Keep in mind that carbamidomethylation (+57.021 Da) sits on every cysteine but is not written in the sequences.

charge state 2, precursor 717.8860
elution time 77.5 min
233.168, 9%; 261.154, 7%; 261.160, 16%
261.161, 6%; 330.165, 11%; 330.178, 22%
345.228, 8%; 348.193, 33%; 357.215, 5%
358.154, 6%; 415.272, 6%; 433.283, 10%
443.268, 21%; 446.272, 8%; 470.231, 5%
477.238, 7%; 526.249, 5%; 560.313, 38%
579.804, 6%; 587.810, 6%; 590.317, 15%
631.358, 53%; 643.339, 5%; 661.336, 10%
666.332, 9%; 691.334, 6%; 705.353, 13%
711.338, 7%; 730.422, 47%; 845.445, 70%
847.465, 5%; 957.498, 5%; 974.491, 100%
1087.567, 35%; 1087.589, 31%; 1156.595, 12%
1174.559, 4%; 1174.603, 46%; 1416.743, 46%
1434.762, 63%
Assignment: LFSIEDVANTGLR
Confidence: 99%
Mods: none | Calculated mass: 1433.7514 Da | Error: +4.2 ppm | Intensity explained: 79% | Bonds covered: 10 of 12
Annotation:
a2 233.17
b2 261.16
int SIE 330.17
b3-18 330.18
y3 345.23
b3 348.19
b4-18 443.27
y4 446.27
int FSIE 477.24
y5 560.31
y11^2 587.81
b5 590.32
y6 631.36
y12^2 661.34
b6 705.35
y7 730.42
y8 845.45
y9 974.49
y10 1087.57
y11-18 1156.60
y11 1174.60
parent 1434.76

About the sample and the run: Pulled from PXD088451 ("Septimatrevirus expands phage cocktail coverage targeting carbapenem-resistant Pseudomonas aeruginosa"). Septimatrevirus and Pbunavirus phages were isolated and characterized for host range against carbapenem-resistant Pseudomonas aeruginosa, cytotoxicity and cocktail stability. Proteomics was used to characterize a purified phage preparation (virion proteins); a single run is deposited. The sample was digested using trypsin. Tandem mass spectra were obtained on timsTOF HT.